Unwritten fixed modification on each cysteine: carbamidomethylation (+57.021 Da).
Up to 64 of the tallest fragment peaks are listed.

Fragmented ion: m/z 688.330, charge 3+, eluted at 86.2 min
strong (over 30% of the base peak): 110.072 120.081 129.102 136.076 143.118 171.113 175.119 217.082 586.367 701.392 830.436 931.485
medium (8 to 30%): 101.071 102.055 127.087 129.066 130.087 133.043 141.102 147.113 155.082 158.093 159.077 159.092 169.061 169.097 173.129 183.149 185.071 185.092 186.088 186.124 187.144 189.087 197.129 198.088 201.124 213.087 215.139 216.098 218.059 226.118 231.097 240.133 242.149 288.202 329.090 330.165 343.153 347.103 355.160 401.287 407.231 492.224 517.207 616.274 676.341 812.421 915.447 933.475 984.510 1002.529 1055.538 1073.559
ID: AVEGCVSASQ[Deamidated]AATEDGQLLR [fairly confident] / AVEGCVSASQAATEDGQLLR as its M+1 isotope [doubtful]
Deamidation and a 13C precursor both add about 1 Da.
Theoretical neutral mass: 2061.9637 Da
From protein: Talin-1 (TLN1, Q9Y490)
Position in protein: 746-765
Species: Homo sapiens
Observed mass: 2061.968 Da
Order not shown by the fragments: A1-V2, E3-C5, S7-Q10, G16-Q17
Annotation (first sequence): y1 175.119 | y2 288.202 | y3 401.287 | y5 586.367 | y6 701.392 | y7 830.436 | y8 931.485 | y9 1002.529 | y10 1073.559 | b2 171.113 | b5 517.207 | b6 616.274 | y1-NH3 158.093 | y7-H2O 812.421 | y9-H2O 984.510 | y10-H2O 1055.538 | a2 143.118 | internal EGC-H2O 329.090 | internal EGC 347.103 | immonium Q 101.071 | immonium E 102.055 | immonium C(cam) 133.043

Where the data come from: Sample: Homo sapiens. The sample: material: primary fibroblasts; treatment: untreated control; extract: nuclear protein fraction; method: LC-MS/MS Q Exactive, data-dependent, label-free. Digestion was done with trypsin. The data were collected using HCD fragmentation.